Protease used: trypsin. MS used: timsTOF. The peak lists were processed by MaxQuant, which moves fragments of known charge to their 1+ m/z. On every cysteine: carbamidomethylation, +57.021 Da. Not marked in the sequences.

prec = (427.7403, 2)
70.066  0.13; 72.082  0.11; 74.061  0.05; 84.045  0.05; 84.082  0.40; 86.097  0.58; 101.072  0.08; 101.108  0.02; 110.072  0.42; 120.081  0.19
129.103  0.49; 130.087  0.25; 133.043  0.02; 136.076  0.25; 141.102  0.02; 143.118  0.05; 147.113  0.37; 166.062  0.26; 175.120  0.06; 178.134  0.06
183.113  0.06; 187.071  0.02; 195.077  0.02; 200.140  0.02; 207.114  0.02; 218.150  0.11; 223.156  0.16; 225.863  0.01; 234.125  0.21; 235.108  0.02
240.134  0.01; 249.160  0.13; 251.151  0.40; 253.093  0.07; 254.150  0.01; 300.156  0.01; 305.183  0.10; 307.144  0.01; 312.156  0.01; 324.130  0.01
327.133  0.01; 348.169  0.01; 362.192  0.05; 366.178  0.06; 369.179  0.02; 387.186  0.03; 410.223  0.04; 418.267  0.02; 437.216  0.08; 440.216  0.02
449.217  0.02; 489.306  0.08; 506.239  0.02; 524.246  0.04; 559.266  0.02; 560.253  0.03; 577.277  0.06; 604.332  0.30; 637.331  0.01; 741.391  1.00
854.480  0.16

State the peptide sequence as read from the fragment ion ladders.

Precursor m/z = 427.7403, charge = 2+, neutral mass = 853.466 Da.

In the y series, reading runs from the C-terminus and begins at water plus a proton (19.018):
y1 147.113: +128.095 = K
y2 218.150: +71.037 = A
y3 305.183: +87.033 = S
y4 418.267: +113.084 = L/I
y5 489.306: +71.039 = A
y6 604.332: +115.026 = D
y7 741.391: +137.059 = H
Intact peptide (MH+) less the final y ion: 113.08 = L/I

b ladder, starting at 1.007 for a proton, read from the N-terminus:
b2 251.151: +250.144 = possibly H + L/I (order not shown)
b3 366.178: +115.027 = D
b4 437.216: +71.038 = A
b6 637.331: +200.115 = possibly L/I + S, or T + V (order not shown)
Whole peptide (MH+, less water) minus the last b ion: 199.13 = possibly A + K (order not shown)

The matched sequence, LHDALSAK, has a theoretical mass of 853.466 Da. The mass differences alone cannot distinguish L from I.

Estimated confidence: 0.99
Peak labels:
y1 147.113
y2 218.150
y3 305.183
y4 418.267
y5 489.306
y6 604.332
y7 741.391
b2 251.151
b3 366.178
b4 437.216
b6 637.331
y1-18 129.103
y1-17 130.087
y2-18 200.140
y7-18^2 362.192
b3-18 348.169
a2 223.156
precursor 854.480
int DA 187.071
int HD 253.093
int DAL 300.156
int HDA 324.130
int DALS 387.186
Imm-K-17 84.082
Imm-L/I 86.097
Imm-K 101.108
Imm-H 110.072